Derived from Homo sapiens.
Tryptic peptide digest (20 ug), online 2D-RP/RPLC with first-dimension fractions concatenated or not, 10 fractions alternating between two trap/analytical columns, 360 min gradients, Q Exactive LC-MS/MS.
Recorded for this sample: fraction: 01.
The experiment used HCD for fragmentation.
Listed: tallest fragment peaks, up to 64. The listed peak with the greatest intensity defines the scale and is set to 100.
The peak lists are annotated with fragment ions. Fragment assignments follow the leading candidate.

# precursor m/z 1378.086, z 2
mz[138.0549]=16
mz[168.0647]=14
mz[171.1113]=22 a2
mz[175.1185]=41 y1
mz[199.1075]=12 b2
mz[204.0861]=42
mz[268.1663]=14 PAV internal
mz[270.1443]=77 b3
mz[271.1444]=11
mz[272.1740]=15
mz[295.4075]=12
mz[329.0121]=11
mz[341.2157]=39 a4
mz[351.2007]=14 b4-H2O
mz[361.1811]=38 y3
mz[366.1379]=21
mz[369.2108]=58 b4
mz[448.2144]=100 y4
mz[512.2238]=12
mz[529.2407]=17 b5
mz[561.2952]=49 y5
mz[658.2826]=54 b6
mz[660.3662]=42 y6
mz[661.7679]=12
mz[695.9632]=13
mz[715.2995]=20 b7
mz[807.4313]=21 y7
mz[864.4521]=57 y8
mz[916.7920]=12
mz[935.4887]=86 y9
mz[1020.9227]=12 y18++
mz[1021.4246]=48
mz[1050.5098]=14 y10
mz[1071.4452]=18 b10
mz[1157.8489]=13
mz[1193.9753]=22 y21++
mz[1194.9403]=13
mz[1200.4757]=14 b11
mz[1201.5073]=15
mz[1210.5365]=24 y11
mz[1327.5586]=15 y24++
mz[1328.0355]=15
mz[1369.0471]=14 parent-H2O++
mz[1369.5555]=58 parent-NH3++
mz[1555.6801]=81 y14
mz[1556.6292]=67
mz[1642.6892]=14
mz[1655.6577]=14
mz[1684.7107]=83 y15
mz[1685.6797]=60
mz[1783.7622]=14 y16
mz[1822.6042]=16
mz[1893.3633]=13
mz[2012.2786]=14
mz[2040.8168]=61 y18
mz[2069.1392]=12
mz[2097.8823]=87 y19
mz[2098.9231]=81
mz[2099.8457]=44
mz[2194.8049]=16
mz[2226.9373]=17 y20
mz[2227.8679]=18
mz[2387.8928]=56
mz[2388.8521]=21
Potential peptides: {"TPAVC[Carbamidomethyl]EGPC[Carbamidomethyl]VEGC[Carbamidomethyl]QC[Carbamidomethyl]DAGFVLSADR": "confident"}
Modified residues: carbamidomethylation on C5, carbamidomethylation on C9, carbamidomethylation on C13 and carbamidomethylation on C15; Share of listed intensity explained: 64%; Cleavages seen: 20 of 24